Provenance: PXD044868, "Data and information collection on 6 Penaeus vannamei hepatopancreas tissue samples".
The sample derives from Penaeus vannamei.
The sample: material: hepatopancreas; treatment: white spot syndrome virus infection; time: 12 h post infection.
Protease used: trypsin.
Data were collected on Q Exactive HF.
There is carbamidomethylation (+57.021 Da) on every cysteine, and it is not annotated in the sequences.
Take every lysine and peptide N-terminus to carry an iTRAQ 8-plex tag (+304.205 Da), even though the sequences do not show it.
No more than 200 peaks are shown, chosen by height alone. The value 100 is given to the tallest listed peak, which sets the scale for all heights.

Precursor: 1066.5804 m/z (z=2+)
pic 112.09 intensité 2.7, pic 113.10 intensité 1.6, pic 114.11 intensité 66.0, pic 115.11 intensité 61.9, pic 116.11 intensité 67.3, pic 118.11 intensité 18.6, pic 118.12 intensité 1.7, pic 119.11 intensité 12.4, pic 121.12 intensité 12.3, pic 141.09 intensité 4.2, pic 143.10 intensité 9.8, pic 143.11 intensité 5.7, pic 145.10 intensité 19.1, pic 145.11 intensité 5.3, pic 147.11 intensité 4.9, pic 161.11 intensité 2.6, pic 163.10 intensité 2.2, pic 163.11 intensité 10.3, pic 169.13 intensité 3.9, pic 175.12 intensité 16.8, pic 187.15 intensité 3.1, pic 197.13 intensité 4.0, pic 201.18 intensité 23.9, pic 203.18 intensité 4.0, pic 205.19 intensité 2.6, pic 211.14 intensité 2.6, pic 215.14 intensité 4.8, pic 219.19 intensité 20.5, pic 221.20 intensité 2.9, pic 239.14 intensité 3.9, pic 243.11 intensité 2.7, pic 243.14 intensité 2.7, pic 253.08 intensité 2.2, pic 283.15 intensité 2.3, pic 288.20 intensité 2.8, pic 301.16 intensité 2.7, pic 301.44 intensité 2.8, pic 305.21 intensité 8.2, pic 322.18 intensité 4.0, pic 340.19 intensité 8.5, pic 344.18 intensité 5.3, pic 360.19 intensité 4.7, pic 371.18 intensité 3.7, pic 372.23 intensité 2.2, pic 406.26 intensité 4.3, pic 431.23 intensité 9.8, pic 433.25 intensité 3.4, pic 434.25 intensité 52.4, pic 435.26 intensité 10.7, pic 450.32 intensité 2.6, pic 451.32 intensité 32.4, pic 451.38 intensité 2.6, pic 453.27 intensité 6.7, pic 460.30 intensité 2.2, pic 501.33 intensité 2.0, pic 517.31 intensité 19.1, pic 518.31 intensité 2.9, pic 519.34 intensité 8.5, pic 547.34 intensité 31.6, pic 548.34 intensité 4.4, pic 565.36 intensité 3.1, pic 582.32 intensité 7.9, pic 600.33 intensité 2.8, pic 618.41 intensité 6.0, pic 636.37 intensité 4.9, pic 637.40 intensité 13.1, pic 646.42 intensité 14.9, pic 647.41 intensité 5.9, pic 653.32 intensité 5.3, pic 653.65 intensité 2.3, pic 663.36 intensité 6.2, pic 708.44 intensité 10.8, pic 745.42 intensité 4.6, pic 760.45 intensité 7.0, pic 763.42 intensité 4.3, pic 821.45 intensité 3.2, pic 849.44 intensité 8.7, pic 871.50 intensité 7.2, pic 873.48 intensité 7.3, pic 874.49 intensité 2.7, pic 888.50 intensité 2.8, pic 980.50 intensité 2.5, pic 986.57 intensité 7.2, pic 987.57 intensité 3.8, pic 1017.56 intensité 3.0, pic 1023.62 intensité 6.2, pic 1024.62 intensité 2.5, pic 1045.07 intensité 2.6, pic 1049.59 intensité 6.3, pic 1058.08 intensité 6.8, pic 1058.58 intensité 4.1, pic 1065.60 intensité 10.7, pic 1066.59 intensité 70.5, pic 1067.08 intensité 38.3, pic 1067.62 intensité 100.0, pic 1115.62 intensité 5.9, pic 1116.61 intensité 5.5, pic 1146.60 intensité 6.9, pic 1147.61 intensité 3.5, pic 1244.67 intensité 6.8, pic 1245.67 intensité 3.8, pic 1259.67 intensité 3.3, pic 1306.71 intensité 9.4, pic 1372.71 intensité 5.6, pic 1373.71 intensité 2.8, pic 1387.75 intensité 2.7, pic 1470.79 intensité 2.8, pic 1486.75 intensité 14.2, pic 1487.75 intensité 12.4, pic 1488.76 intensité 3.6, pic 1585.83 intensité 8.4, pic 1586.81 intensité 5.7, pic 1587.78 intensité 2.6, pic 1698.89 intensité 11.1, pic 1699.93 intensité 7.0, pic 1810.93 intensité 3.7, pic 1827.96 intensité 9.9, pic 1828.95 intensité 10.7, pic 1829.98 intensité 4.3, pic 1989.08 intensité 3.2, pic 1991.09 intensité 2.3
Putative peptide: ELVNQEEIQVEGATLR
Certainty: very high
PTMs: only the fixed ones
Chemical formula: C84[13C]7H154N25[15N]O32
Monoisotopic mass: 2131.1428 Da
Share of listed intensity explained: 49%
Bond coverage: 13 of 15
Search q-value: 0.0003
Organism: Penaeus vannamei
Matched peaks:
112.09 → imm. R-NH3
114.11 → tag reporter
115.11 → tag reporter
116.11 → tag reporter
118.11 → tag reporter
118.12 → tag reporter
119.11 → tag reporter
121.12 → tag reporter
175.12 → y1
187.15 → int. TL-CO
197.13 → int. TL-H2O
215.14 → int. TL
243.11 → int. NQ
243.14 → int. EI
288.20 → y2
372.23 → y3-NH3
406.26 → a1
434.25 → b1
435.26 → b1 13C
460.30 → y4
517.31 → y5
518.31 → y5 13C
519.34 → a2
547.34 → b2
548.34 → b2 13C
618.41 → a3
646.42 → b3
745.42 → y7
760.45 → b4
871.50 → b5-NH3
873.48 → y8
874.49 → y8 13C
888.50 → b5
986.57 → y9
987.57 → y9 13C
1017.56 → b6
1058.08 → precursor-NH3^2
1058.58 → precursor-NH3^2 13C
1115.62 → y10
1146.60 → b7
1147.61 → b7 13C
1244.67 → y11
1245.67 → y11 13C
1259.67 → b8
1372.71 → y12
1373.71 → y12 13C
1387.75 → b9
1486.75 → y13
1487.75 → y13 13C
1488.76 → y13 13C2
1585.83 → y14
1698.89 → y15
1827.96 → b14-NH3